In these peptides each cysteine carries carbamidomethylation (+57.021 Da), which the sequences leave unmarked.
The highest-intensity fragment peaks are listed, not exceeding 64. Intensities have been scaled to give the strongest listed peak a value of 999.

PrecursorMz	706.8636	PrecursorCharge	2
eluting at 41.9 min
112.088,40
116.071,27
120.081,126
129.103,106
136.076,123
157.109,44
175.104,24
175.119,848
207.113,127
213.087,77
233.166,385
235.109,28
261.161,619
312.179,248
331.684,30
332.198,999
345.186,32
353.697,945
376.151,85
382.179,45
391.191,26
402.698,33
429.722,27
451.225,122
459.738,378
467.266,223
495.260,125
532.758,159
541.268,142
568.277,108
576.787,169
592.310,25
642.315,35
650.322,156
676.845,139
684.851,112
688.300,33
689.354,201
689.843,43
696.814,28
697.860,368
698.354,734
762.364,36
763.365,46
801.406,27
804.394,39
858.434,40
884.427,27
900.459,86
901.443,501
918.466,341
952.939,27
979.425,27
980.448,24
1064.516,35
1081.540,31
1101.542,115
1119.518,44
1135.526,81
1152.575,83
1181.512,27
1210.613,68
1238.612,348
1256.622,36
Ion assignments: 175.119 [y1 +R] | 312.179 [y2 +H] | 353.697 [y5^2 +THR] | 918.466 [y7 +PD] | 459.738 [y7^2] | 1081.540 [y8 +Y] | 541.268 [y8^2] | 1152.575 [y9 +A] | 576.787 [y9^2] | 650.322 [y10^2 +F] | 261.161 [b2 +LF] | 332.198 [b3 +A] | 495.260 [b4 +Y] | 592.310 [b5 +P] | 1101.542 [b9] | 1238.612 [b10 +H] | 157.109 [y1-H2O] | 689.354 [y5-NH3] | 345.186 [y5-NH3^2] | 804.394 [y6-NH3] | 402.698 [y6-NH3^2] | 900.459 [y7-H2O] | 901.443 [y7-NH3] | 451.225 [y7-NH3^2] | 1064.516 [y8-NH3] | 532.758 [y8-NH3^2] | 568.277 [y9-NH3^2] | 233.166 [a2] | 467.266 [a4] | 1210.613 [a10] | 697.860 [precursor-H2O^2] | 698.354 [precursor-NH3^2] | 207.113 [internal AY-CO] | 213.087 [internal PD] | 235.109 [internal AY] | 376.151 [internal YPD] | 382.179 [internal FAY] | 112.088 [imm(R-NH3)] | 120.081 [imm(F)] | 136.076 [imm(Y)]
Best candidate: LFAYPDTHRHR - firm
PTMs: none
Elemental formula: C64H93N21O16
Calculated monoisotopic mass: 1411.7109 Da
Precursor mass error: +1.2 ppm
Explained intensity: 90%
Cleavages seen: 8 of 10
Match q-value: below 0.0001
Measured neutral mass: 1411.713 Da
Order not shown by the fragments: T7-R9

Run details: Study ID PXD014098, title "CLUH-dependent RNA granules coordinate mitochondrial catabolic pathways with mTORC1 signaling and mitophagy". Species sampled: Mus musculus. Conditions of this sample: material: primary hepatocytes; genotype: liver-specific Cluh knockout. The sample was digested using trypsin. Acquired on Q Exactive with HCD.